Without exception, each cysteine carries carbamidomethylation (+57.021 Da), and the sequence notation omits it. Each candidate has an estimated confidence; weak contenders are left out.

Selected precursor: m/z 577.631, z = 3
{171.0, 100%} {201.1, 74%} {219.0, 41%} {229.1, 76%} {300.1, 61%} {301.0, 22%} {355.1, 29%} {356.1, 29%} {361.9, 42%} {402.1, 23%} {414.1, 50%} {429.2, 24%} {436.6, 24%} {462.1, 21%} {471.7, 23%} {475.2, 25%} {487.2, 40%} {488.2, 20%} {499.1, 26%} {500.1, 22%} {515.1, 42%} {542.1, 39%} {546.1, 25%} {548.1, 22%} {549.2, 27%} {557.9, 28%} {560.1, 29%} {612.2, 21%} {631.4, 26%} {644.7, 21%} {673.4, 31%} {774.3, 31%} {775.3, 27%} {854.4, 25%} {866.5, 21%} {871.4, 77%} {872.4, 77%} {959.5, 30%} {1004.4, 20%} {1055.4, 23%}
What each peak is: 487.2 y_4 | 673.4 y_5 +W | 774.3 y_6 +T | 871.4 y_7 +P | 436.6 y_7^2 | 361.9 b_3 +DMD | 475.2 b_4 +L | 546.1 b_5 +A | 355.1 y_3-18 | 356.1 y_3-17 | 854.4 y_7-17 | 219.0 a_2
Potential peptides:
#1 DMDLALNSPTWNLIK (99%)
Mods: none
Formula: C77H123N19O24S
Monoisotopic mass: 1729.8709 Da
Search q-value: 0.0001
Precursor neutral mass: 1729.871 Da

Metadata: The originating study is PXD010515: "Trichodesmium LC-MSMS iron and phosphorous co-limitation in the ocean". Sample organism: Trichodesmium erythraeum IMS101. Recorded for this sample: strain: IMS101. The protease used was trypsin. What were the spectra measured on? Orbitrap Fusion. Expect fragment mass errors of up to 0.5 m/z.